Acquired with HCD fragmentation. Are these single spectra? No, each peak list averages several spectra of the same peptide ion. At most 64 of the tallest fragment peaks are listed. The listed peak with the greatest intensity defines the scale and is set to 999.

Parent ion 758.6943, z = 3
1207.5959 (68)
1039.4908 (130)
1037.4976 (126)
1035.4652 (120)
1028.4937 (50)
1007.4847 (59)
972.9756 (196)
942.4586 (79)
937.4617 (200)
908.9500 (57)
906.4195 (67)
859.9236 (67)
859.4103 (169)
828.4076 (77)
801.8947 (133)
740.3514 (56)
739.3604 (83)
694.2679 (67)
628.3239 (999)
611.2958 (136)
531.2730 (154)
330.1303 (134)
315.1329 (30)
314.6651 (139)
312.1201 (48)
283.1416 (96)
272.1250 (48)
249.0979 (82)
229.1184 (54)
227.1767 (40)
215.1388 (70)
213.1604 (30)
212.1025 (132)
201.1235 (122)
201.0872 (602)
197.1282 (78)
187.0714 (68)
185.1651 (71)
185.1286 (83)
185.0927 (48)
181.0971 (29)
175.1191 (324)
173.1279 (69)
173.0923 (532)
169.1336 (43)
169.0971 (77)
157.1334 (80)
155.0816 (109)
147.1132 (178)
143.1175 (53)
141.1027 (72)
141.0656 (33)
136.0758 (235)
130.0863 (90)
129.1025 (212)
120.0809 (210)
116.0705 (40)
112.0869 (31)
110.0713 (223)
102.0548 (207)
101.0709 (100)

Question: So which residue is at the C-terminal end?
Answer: R, that is, arginine.

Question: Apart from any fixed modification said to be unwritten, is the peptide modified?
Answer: Yes, the peptide is modified: a sodium ion in place of a proton on D7 and carbamidomethylation on C20.

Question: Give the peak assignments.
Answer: 175.1191 -> y1+ +R, 531.2730 -> y4+ +PVC(cam), 628.3239 -> y5+ +P, 314.6651 -> y5++, 828.4076 -> y7+ +AE, 942.4586 -> y8+ +N, 1039.4908 -> y9+ +P, 859.4103 -> y15++, 908.9500 -> y16++ +V, 937.4617 -> y17++ +G, 972.9756 -> y18++ +A, 1037.4976 -> y19++ +E, 201.0872 -> b2+ +AE, 330.1303 -> b3+ +E, 694.2679 -> b7+, 906.4195 -> b9+ +LV, 1035.4652 -> b10+ +E, 611.2958 -> y5-NH3+, 739.3604 -> y6-H2O+, 740.3514 -> y6-NH3+, 1028.4937 -> y19-H2O++, 312.1201 -> b3-H2O+, 173.0923 -> a2+, 169.1336 -> internal-PV-CO, 173.1279 -> internal-IS-CO, 185.0927 -> internal-SP, 185.1651 -> internal-LV-CO, 197.1282 -> internal-PV, 201.1235 -> internal-IS, 212.1025 -> internal-PN, 213.1604 -> internal-LV, 229.1184 -> internal-VE, 283.1416 -> internal-PNA, 315.1329 -> internal-NAE, 102.0548 -> imm. E, 112.0869 -> imm. R-NH3, 859.9236 -> y15++ iso1

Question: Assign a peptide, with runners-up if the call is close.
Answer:
1. AEEAGVDLVEISPNAEPPVC(cam)R + a sodium ion in place of a proton (+21.982 Da) (site open) (very strong, 99%)

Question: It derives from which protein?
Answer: Translation initiation factor IF-3 (infC, P0A707), residues 46 to 66.

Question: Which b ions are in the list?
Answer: b2, b3, b7, b9 and b10.